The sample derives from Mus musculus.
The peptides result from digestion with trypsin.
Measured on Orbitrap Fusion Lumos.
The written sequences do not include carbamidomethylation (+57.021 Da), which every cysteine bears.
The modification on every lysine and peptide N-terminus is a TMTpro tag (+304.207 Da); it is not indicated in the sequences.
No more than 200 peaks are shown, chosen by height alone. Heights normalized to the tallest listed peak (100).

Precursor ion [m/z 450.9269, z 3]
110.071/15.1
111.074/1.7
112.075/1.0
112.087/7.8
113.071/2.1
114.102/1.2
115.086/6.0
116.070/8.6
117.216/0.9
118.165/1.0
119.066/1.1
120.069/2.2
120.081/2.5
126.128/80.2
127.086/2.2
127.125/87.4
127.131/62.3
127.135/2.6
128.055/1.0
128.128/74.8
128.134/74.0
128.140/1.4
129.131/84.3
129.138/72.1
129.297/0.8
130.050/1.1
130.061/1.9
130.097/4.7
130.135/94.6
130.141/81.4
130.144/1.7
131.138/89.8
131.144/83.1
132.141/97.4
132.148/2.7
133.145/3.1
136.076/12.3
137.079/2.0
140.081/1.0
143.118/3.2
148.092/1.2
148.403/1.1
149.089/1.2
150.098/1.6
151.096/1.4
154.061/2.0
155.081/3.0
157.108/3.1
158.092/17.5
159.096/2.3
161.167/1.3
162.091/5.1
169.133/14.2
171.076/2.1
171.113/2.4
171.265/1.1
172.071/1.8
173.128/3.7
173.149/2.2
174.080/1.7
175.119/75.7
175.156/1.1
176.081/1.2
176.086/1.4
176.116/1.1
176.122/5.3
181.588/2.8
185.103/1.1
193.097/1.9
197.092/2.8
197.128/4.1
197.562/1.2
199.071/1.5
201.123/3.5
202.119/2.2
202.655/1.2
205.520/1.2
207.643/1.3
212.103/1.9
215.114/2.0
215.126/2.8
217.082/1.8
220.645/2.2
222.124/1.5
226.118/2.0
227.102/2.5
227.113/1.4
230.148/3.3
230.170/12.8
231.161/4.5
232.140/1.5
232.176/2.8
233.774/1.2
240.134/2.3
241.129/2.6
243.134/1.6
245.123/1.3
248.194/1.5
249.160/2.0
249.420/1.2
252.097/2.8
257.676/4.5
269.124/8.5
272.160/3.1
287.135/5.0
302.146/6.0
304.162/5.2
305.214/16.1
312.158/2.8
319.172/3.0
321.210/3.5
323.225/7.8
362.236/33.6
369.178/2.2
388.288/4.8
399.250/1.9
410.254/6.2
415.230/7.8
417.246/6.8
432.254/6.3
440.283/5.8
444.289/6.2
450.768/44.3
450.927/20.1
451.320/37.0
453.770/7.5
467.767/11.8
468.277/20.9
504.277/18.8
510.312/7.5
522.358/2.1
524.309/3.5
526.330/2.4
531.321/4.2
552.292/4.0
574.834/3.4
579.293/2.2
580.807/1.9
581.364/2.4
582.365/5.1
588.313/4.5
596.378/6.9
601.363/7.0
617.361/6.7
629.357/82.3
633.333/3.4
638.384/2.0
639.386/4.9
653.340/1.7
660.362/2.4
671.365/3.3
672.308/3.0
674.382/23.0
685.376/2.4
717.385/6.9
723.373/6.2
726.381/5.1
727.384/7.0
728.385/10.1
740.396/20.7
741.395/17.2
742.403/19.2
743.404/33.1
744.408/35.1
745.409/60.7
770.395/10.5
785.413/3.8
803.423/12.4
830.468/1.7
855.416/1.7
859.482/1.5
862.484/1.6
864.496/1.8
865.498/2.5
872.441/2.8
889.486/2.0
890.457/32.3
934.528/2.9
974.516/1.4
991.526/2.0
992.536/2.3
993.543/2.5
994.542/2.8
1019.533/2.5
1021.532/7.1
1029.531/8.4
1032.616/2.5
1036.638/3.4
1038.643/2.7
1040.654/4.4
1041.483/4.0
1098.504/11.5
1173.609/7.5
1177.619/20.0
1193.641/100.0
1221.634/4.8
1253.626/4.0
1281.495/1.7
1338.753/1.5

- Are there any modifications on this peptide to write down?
  No, nothing to report.

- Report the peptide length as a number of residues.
  The peptide has 9 residues.

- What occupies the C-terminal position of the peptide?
  That is arginine (R).

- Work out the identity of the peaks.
  175.119 y1
304.162 y2
417.246 y3
504.277 y4
617.361 y5
674.382 y6
803.423 y7
890.457 y8
231.161 b1++
934.528 b6
467.767 b6++
524.309 b7++
157.108 y1-H2O
158.092 y1-NH3
287.135 y2-NH3
785.413 y7-H2O
872.441 y8-H2O
531.321 b2-NH3
660.362 b3-NH3
717.385 b4-NH3
830.468 b5-NH3
450.927 precursor+++
112.087 immonium R-NH3
305.214 intact tag
126.128 reporter
127.125 reporter
127.131 reporter
127.135 reporter
128.128 reporter
128.134 reporter
128.140 reporter
129.131 reporter
129.138 reporter
130.135 reporter
130.141 reporter
130.144 reporter
131.138 reporter
131.144 reporter
132.141 reporter
132.148 reporter
133.145 reporter
159.096 y1-NH3 13C

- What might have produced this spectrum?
  RSEGLSLER - confident

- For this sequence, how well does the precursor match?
  The theoretical m/z is 450.9269, which gives an error of +0.1 ppm.